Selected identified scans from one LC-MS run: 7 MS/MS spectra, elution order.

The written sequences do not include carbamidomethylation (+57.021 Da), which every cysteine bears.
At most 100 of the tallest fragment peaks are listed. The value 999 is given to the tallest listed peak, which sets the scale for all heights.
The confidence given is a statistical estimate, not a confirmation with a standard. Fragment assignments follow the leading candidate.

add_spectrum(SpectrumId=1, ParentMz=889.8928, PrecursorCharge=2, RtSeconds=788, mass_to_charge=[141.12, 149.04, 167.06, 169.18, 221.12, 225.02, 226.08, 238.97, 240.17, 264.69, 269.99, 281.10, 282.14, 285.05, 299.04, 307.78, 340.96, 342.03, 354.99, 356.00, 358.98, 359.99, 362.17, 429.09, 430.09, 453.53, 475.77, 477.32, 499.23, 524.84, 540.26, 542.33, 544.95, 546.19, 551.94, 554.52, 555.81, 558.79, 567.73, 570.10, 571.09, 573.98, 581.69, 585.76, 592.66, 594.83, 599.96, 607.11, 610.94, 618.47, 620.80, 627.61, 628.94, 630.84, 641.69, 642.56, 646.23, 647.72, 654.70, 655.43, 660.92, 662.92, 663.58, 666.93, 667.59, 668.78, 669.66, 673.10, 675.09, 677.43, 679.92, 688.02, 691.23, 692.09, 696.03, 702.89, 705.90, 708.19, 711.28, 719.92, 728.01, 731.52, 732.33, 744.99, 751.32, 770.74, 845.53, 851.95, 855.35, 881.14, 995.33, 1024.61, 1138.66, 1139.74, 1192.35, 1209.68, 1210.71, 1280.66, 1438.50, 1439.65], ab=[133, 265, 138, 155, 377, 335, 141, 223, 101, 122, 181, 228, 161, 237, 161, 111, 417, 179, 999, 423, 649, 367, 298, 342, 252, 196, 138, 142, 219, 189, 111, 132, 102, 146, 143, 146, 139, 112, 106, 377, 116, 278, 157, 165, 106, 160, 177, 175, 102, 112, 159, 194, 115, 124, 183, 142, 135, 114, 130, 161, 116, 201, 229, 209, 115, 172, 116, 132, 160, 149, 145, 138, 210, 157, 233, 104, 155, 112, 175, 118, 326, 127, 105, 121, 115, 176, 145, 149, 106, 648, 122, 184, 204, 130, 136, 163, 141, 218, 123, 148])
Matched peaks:
141.12 → a2+
169.18 → b2+
340.96 → b4+
362.17 → y4+
477.32 → y5+
499.23 → b6+
542.33 → a7+
570.10 → b7+
571.09 → b7+ 13C
719.92 → y17++
881.14 → precursor-H2O++
1024.61 → y12+
1138.66 → y13+
1139.74 → y13+ 13C
1209.68 → y14+
1210.71 → y14+ 13C
1280.66 → y15+
1438.50 → y17+
Candidates: {"APGDSAAANSSTGSGADAGSK": "99%"}
Mods: none
Organism: Methylorubrum extorquens

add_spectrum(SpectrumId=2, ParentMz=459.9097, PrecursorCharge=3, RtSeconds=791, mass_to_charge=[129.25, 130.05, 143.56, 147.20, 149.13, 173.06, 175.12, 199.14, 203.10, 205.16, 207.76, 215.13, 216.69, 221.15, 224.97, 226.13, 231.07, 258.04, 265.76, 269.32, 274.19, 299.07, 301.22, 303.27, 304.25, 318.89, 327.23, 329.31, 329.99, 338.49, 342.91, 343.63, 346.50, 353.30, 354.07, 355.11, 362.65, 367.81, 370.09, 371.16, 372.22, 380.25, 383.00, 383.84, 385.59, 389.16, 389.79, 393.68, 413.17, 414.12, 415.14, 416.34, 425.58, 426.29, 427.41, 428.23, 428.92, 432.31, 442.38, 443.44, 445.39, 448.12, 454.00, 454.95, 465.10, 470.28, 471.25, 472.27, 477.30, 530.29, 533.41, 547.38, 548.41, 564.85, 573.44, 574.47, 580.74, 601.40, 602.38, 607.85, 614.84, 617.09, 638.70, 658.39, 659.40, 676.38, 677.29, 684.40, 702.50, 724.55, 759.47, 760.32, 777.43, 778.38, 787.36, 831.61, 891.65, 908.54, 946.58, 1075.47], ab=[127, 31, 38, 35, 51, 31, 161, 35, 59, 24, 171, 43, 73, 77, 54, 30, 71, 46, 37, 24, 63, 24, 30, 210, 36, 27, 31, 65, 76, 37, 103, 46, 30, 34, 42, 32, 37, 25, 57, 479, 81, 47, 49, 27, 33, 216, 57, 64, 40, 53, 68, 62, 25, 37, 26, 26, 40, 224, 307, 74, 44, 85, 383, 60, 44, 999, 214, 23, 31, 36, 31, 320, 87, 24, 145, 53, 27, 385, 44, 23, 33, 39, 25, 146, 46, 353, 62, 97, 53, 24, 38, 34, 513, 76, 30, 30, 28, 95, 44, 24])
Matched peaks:
129.25 → a1+
175.12 → y1+
301.22 → b5++
303.27 → y2+
342.91 → b6-H2O++
353.30 → b3-H2O+
371.16 → b3+
372.22 → b3+ 13C
389.16 → y6++
432.31 → y3+
442.38 → a4+
454.00 → precursor-H2O+++
470.28 → b4+
471.25 → b4+ 13C
547.38 → y4+
548.41 → y4+ 13C
573.44 → a5+
601.40 → b5+
658.39 → y5-H2O+
659.40 → y5-H2O+ 13C
676.38 → y5+
677.29 → y5+ 13C
684.40 → b6-H2O+
702.50 → b6+
777.43 → y6+
778.38 → y6+ 13C
908.54 → y7+
946.58 → b8+
1075.47 → b9+
Candidates: {"RTLVMTEDEKR": "99%"}
Mods: none
Organism: Methylorubrum extorquens

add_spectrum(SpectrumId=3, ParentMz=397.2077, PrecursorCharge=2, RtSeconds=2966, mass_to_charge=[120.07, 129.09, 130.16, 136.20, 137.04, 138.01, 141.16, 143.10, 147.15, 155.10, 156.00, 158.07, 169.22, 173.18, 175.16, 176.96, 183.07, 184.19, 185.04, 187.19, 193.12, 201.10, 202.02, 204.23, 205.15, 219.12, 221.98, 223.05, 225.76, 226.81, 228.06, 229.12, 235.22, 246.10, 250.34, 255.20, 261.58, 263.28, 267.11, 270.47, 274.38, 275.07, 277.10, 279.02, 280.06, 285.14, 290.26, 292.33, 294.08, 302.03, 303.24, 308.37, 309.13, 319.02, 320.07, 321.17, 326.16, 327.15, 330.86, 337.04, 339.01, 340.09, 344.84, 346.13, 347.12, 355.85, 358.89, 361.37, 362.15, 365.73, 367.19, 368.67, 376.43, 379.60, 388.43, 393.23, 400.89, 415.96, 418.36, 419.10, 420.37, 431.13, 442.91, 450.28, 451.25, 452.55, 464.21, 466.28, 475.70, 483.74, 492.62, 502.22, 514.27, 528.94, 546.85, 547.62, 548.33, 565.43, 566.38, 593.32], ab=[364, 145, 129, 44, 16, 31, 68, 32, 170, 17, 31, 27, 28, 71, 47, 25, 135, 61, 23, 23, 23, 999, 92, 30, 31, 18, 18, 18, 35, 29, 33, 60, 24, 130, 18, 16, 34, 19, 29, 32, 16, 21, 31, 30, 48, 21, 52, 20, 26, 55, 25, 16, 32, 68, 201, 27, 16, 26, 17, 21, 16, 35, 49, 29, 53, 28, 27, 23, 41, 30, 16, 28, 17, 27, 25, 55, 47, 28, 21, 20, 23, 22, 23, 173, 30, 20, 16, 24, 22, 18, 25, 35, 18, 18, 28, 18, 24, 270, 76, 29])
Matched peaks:
120.07 → F immonium
129.09 → y1-H2O+
147.15 → y1+
201.10 → a2+
246.10 → y2+
393.23 → y3+
450.28 → y4+
451.25 → y4+ 13C
565.43 → y5+
566.38 → y5+ 13C
Candidates: {"DLDGFVK": "99%"}
Mods: none

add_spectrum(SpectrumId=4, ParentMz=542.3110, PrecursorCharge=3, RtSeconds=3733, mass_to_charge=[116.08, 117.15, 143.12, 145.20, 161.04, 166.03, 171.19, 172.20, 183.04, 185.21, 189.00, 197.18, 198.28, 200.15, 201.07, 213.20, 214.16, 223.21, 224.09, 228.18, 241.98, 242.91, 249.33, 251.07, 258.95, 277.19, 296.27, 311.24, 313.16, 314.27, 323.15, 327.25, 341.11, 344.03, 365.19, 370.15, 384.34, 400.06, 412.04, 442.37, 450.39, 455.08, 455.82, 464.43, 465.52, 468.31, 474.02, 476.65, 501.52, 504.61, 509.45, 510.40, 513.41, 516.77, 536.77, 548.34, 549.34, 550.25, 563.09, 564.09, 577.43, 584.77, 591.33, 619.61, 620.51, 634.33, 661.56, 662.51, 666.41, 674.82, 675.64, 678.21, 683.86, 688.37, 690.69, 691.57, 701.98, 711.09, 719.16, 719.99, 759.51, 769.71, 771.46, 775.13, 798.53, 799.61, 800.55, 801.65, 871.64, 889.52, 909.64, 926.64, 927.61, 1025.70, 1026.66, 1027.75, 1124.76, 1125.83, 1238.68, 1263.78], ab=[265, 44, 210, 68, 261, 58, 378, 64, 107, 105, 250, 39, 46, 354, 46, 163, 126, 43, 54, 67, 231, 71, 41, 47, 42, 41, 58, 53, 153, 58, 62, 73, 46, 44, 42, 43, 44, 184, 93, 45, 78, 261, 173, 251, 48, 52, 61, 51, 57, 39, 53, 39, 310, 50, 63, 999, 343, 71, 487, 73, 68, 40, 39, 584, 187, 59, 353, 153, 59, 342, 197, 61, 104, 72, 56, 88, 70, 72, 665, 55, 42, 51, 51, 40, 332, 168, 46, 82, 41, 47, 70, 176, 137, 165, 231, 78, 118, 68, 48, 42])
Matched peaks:
161.04 → a2+
171.19 → b2-H2O+
189.00 → b2+
400.06 → y6++
501.52 → b5+
513.41 → y8++
548.34 → y4+
549.34 → y4+ 13C
563.09 → y9++
619.61 → y10++
661.56 → y5+
662.51 → y5+ 13C
683.86 → y11++
719.16 → y12++
769.71 → y13++
798.53 → y6+
799.61 → y6+ 13C
926.64 → y7+
1025.70 → y8+
1124.76 → y9+
1125.83 → y9+ 13C
Candidates: {"STAQLVVQHLPYLR": "99%"}
Mods: none
Organism: Methylorubrum extorquens

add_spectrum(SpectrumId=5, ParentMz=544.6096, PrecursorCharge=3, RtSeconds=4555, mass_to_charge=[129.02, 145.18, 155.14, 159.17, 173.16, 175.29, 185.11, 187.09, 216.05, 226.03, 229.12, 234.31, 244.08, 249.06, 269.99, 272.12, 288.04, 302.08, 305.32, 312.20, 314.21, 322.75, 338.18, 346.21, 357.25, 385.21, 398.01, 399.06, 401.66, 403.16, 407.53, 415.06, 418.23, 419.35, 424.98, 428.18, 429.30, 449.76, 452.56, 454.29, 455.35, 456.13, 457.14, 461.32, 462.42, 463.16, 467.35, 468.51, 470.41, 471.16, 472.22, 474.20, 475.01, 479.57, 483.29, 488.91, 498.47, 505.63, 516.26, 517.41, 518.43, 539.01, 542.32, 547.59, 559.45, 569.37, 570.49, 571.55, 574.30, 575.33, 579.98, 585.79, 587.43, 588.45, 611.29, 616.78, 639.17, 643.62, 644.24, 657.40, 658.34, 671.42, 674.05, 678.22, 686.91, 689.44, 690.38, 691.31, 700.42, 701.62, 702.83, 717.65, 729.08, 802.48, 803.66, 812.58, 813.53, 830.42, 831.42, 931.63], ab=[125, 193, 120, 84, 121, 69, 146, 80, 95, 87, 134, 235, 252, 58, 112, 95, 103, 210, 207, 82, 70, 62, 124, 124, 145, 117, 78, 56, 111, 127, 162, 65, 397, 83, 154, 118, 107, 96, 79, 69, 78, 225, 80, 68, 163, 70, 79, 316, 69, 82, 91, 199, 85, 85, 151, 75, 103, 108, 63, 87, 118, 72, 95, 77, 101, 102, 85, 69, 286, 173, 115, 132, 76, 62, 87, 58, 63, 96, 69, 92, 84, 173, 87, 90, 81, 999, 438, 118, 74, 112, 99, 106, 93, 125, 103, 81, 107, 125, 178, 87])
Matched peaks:
155.14 → b2-H2O+
173.16 → b2+
234.31 → y2+
305.32 → y3+
401.66 → y8++
403.16 → b4+
418.23 → y4+
419.35 → y4+ 13C
472.22 → b9++
474.20 → b5+
475.01 → b5+ 13C
517.41 → y5+
574.30 → y6+
579.98 → y11++
587.43 → b6+
671.42 → y7-H2O+
689.44 → y7+
690.38 → y7+ 13C
802.48 → y8+
830.42 → b8+
Candidates: {"ATDDAINEIDGVLASK": "99%"}
Mods: none
Organism: Methylorubrum extorquens

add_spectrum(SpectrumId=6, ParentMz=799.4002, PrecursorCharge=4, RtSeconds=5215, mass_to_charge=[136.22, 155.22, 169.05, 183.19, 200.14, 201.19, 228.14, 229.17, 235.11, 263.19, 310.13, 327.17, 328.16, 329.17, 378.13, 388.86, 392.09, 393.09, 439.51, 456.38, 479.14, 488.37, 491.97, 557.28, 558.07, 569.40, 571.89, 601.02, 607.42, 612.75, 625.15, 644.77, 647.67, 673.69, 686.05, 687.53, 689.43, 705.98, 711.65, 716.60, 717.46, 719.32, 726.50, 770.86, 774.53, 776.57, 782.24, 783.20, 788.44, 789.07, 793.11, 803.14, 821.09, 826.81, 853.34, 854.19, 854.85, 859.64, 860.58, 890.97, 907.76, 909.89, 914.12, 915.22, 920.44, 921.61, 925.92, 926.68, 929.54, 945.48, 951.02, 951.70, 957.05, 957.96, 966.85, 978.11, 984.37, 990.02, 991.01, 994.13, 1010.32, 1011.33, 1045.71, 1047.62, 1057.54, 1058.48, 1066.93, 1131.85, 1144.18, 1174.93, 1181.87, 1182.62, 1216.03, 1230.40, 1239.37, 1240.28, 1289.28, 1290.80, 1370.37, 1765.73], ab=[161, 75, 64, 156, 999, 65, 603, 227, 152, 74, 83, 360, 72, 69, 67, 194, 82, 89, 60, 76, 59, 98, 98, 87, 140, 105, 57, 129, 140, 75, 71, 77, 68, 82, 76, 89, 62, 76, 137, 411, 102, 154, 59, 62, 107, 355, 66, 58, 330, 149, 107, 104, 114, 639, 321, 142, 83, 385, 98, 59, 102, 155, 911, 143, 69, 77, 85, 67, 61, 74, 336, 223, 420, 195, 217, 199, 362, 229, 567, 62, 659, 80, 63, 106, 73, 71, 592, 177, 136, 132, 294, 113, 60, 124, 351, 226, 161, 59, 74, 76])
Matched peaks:
136.22 → Y immonium
200.14 → a2+
228.14 → b2+
310.13 → b3-NH3+ or b5++
327.17 → b3+
388.86 → y7++
456.38 → b4+
488.37 → y9++
644.77 → y18+++
673.69 → y19+++
711.65 → y20+++
716.60 → y13++
776.57 → y7+
788.44 → y22+++
826.81 → y23+++
853.34 → y16++
859.64 → y24+++
909.89 → y17++ or b26-H2O+++
914.12 → y25+++
957.05 → y26+++
966.85 → y18++
990.02 → y27+++
1010.32 → y19++
1057.54 → y20-H2O++
1066.93 → y20++
1181.87 → y22++
1239.37 → y23++
1370.37 → y25++
Candidates: {"NLVEYVDTELSNLTGDGRQDAKPTAGFQR": "99%"}
Mods: none
Organism: Methylorubrum extorquens

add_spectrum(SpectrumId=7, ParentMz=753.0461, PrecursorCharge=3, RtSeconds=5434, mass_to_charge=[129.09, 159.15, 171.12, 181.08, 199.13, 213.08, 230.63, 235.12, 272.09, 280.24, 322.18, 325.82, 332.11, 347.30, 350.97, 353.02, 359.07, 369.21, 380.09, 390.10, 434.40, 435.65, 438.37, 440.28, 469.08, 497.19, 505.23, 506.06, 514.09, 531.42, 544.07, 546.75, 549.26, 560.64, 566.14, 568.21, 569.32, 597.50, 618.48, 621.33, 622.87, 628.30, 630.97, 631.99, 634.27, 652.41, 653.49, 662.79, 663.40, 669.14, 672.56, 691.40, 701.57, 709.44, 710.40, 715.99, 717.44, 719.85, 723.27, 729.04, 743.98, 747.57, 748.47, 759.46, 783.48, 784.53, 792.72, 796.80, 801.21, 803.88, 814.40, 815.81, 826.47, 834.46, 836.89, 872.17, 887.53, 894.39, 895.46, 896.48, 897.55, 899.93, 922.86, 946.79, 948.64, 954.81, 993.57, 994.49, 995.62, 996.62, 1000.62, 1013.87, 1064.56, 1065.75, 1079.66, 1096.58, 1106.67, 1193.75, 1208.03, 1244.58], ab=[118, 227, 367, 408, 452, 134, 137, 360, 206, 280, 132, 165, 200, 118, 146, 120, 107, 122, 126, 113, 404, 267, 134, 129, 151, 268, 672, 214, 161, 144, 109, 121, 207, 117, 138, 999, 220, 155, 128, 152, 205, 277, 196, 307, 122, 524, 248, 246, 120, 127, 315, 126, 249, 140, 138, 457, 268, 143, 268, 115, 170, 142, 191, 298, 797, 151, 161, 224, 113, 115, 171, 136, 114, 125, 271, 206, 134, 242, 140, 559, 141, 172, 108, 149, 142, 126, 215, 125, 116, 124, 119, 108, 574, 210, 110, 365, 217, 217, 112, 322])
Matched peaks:
129.09 → y1-H2O+
235.12 → a2+
322.18 → a3+
332.11 → b3-H2O+
497.19 → b4+
505.23 → y4+
506.06 → y4+ 13C
597.50 → y10++
631.99 → b12++
652.41 → y5+
653.49 → y5+ 13C
672.56 → b13-H2O++
783.48 → y6+
784.53 → y6+ 13C
803.88 → b15++
894.39 → b8+
895.46 → b8+ 13C
896.48 → y7+
897.55 → y7+ 13C
954.81 → y17++
993.57 → b9+
994.49 → b9+ 13C
1064.56 → b10+
1065.75 → b10+ 13C
1096.58 → y9+
1244.58 → b12-H2O+
Candidates: {"DFSFPKGDVAPTVLMFTQEK": "99%"}
Mods: none

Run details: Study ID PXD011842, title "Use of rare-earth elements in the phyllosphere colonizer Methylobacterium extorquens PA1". Organism(s): Methylorubrum extorquens PA1. The sample: strain: PA1; material: bacterial cells. Digestion: trypsin. Fragmentation: HCD; instrument: Orbitrap Fusion. MS2 resolution: low (0.5 m/z tolerance).